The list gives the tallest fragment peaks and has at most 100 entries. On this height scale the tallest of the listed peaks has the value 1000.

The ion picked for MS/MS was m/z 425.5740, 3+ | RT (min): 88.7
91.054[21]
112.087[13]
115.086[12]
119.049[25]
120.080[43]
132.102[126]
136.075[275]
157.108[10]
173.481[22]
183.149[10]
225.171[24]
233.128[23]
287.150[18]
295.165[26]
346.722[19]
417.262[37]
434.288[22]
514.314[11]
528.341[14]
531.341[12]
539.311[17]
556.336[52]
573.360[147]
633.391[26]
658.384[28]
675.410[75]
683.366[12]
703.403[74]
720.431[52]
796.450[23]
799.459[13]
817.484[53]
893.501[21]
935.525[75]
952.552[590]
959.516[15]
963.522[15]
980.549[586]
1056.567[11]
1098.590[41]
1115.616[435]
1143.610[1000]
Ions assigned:
* 1143.610 = b8
* 952.552 = a7
* 980.549 = b7
* 1115.616 = a8
* 136.075 = Imm-Y
* 573.360 = b4
* 132.102 = y1
* 703.403 = b5-17
* 817.484 = b6
* 556.336 = b4-17
* 720.431 = b5
* 120.080 = Imm-F
* 417.262 = b3
* 295.165 = y2
* 963.522 = b7-17
* 112.087 = Imm-R-17
Proposed sequence: RLFRFPYYL [99%]
Modifications: none
Formula: C65H91N15O12
Explained intensity: 85%
Bonds covered: 6 of 8
Source protein: Zinc finger protein 579 (ZNF579, Q8NAF0)
Protein's organism: Homo sapiens
Precursor neutral mass: 1273.700 Da
Residues whose order the peaks leave open: R1-F3

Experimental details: Taxonomy: Homo sapiens. No protease was used to prepare these peptides. Acquisition instrument: Orbitrap Fusion.